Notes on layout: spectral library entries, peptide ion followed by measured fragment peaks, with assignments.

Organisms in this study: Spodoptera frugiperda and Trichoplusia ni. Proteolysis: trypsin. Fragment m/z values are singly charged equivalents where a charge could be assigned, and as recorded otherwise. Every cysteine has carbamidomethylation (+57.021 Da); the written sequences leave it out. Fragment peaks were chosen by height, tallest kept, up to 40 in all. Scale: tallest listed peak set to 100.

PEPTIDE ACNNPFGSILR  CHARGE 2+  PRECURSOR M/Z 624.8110
110.071 [8]
115.087 [8]
120.081 [11] "imm(F)"
125.071 [5]
129.102 [12]
133.043 [9] "imm(C(cam))"
136.075 [7]
141.102 [6]
147.113 [8]
175.119 [27] "y1"
183.113 [6]
183.149 [6]
184.072 [7]
185.165 [8]
187.144 [6]
200.139 [7]
201.098 [6]
204.080 [11] "a2"
215.048 [16]
228.134 [9]
232.075 [29] "b2"
244.165 [6]
256.145 [6]
275.080 [10] "internal CN"
284.138 [10]
288.202 [9] "y2"
341.218 [18]
372.096 [6]
401.286 [6] "y3"
443.132 [6] "b4-NH3"
488.319 [7] "y4"
545.340 [26] "y5"
692.408 [18] "y6"
772.437 [6] "y7-NH3"
789.460 [100] "y7"
869.451 [19]
903.504 [15] "y8"
976.459 [6]
1000.521 [7] "y9-NH3"
1017.544 [27] "y9"
Estimated confidence: high, 99%

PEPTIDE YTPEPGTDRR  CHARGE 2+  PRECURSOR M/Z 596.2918
110.072 [29]
115.087 [7]
120.081 [6]
129.102 [26]
130.086 [11]
136.076 [35] "imm(Y)"
147.113 [15]
159.113 [8]
175.119 [44] "y1"
187.108 [6]
192.102 [26]
199.108 [22] "internal TP"
201.123 [8]
212.103 [11]
226.119 [9]
227.102 [24] "internal PE"
237.123 [27] "a2"
265.118 [10] "b2"
272.173 [9]
313.210 [6] "y2-H2O"
314.196 [7] "y2-NH3"
331.220 [30] "y2"
371.156 [21] "internal PGTD"
466.281 [8]
514.759 [9] "y9++"
527.256 [9] "internal PGTDR"
545.267 [6]
581.275 [5]
647.298 [6]
683.358 [10] "y6-H2O"
684.346 [25] "y6-NH3"
701.369 [100] "y6"
753.350 [7]
771.360 [5]
909.453 [6] "y8-H2O"
910.446 [7] "y8-NH3"
927.465 [72] "y8"
1173.566 [14]
1191.571 [30] "precursor"
1491.674 [11]
Estimated confidence: high, 99%

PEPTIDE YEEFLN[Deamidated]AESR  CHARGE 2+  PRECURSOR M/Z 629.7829
110.072 [73]
120.081 [46] "imm(F)"
129.102 [47]
130.086 [21]
136.076 [100] "imm(Y)"
141.102 [11]
147.113 [35]
157.133 [12]
158.092 [13] "y1-NH3"
169.134 [12]
175.119 [90] "y1"
199.181 [10]
201.123 [14] "internal LN[Deamidated]-CO"
202.086 [9]
209.140 [13]
215.139 [21]
229.118 [11] "internal LN[Deamidated]"
233.132 [17]
237.136 [9]
241.155 [19]
243.134 [35]
258.144 [14]
262.151 [26] "y2"
265.118 [55] "a2"
267.115 [15]
274.188 [11]
276.155 [19]
284.123 [16]
288.203 [20]
293.113 [38] "b2"
354.239 [15]
389.241 [10]
390.202 [10] "internal EFL"
462.231 [50] "y4"
577.258 [43] "y5"
644.284 [11]
690.343 [21] "y6"
757.370 [14]
837.410 [16] "y7"
966.453 [20] "y8"
Estimated confidence: high, 99%